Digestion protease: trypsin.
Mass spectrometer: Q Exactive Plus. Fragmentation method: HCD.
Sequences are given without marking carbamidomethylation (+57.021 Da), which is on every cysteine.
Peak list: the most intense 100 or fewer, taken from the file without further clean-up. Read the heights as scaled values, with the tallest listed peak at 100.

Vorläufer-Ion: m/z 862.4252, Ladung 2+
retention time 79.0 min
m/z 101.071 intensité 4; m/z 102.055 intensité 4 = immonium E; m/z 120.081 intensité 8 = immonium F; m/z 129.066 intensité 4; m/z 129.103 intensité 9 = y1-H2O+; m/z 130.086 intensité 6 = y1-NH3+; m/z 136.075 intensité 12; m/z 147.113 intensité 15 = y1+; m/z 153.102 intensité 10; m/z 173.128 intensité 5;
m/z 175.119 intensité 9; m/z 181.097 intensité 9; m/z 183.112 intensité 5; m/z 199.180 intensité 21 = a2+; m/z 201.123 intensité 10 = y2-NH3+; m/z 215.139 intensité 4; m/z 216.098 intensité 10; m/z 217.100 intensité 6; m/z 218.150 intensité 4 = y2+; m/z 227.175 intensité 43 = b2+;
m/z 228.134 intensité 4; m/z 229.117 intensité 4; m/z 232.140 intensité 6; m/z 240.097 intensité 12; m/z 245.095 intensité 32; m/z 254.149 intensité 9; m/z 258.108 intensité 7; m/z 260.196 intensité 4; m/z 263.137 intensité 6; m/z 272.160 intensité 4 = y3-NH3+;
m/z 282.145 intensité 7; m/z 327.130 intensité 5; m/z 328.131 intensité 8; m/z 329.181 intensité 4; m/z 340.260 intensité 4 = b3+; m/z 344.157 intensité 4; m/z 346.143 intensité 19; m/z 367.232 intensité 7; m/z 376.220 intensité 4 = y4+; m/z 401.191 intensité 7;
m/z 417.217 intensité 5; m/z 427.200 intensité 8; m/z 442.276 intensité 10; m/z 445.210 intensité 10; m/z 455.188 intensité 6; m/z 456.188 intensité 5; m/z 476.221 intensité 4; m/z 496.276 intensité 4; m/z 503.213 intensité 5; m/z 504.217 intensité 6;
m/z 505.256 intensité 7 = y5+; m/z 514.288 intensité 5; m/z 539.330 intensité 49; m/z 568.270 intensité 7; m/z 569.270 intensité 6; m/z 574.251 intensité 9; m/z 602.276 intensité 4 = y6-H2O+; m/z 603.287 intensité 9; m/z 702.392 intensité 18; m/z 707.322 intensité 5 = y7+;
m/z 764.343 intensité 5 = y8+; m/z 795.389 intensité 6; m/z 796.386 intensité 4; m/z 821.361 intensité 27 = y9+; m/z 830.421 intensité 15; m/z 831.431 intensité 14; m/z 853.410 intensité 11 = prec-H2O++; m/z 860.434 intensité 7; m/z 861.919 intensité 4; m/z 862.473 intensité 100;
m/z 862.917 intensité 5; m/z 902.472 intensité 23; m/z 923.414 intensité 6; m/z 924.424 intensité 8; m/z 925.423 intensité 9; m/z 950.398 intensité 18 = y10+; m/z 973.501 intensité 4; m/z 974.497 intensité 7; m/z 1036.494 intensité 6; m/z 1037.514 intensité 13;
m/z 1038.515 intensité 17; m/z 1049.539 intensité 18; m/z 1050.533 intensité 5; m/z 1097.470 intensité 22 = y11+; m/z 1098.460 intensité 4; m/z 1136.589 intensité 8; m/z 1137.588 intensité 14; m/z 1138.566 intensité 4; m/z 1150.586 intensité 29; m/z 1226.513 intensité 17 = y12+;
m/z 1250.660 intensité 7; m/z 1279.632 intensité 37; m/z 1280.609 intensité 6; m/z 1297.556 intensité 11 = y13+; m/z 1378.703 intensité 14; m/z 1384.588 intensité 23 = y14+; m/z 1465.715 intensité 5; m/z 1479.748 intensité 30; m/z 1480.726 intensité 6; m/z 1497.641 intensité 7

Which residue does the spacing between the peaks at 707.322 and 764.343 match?
Taking the difference yields 57.021, in agreement with glycine (G), residue mass 57.021.

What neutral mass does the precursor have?
The value is 1722.836 Da, the product of (m/z − 1.00728) and 2.

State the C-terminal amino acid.
Lysine, written K.

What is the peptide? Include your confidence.
LLISAEFEGGSDESAAK, probability 99%
Probable second peptide in the scan: PM(+15.99)TVETFAEYPPLGR [z=2] - 175.119 = y1+; 232.140 = y2+; 245.095 = b2+; 346.143 = b3+; 442.276 = y4+; 445.210 = b4+; 539.330 = y5+; 574.251 = b5+; 702.392 = y6+; 831.431 = y7+; 902.472 = y8+; 1049.539 = y9+; 1150.586 = y10+; 1279.632 = y11+; 1378.703 = y12+; 1479.748 = y13+